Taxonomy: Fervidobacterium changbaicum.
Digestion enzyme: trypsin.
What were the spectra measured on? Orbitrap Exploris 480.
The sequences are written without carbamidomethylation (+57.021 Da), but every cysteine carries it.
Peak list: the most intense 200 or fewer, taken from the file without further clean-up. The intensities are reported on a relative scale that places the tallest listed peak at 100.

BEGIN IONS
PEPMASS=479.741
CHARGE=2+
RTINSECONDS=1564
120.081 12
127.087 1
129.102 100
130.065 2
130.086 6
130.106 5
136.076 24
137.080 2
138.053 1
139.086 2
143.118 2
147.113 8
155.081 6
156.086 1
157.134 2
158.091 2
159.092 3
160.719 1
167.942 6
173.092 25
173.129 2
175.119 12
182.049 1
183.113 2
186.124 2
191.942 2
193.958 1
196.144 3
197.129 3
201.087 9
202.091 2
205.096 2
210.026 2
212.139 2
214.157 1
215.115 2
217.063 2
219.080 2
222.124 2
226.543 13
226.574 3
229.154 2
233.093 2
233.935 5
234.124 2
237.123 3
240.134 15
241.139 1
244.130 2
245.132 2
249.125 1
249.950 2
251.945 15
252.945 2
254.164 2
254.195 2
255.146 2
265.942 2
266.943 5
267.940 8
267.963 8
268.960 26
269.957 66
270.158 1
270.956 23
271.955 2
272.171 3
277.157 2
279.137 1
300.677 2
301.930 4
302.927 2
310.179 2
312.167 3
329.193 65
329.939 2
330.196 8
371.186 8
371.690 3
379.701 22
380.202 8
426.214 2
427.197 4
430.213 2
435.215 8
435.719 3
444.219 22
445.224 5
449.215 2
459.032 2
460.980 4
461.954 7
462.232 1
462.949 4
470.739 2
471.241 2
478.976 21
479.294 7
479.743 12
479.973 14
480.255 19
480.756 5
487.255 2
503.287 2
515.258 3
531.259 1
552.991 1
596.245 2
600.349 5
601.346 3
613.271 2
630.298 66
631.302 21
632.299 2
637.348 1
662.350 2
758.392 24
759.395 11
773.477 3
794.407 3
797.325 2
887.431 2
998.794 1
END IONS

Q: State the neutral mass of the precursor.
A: Take the m/z, subtract 1.00728, multiply what remains by 2, and you get 957.467 Da.

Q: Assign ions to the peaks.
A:
m/z 175.119: y1 +R
m/z 272.171: y2 +P
m/z 329.193: y3 +G
m/z 444.219: y4 +D
m/z 758.392: y6 +KW
m/z 379.701: y6^2
m/z 887.431: y7 +E
m/z 201.087: b2 +AE
m/z 515.258: b4 +KW
m/z 158.091: y1-17
m/z 255.146: y2-17
m/z 312.167: y3-17
m/z 426.214: y4-18
m/z 427.197: y4-17
m/z 371.186: y6-17^2
m/z 435.215: y7-18^2
m/z 173.092: a2
m/z 470.739: precursor-18^2
m/z 479.743: precursor^2
m/z 159.092: immonium W
m/z 202.091: b2 iso1
m/z 330.196: y3 iso1
m/z 371.690: y6-17^2 iso1
m/z 380.202: y6^2 iso1
m/z 435.719: y7-18^2 iso1
m/z 445.224: y4 iso1
m/z 471.241: precursor-18^2 iso1
m/z 759.395: y6 iso1

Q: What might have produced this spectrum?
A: AEKWDGPR (99%)

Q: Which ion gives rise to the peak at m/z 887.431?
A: You are looking at y7 at m/z 887.431, which corresponds to the last 7 residues (EKWDGPR), charge 1+.

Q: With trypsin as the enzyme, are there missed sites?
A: 1 in total, after K3.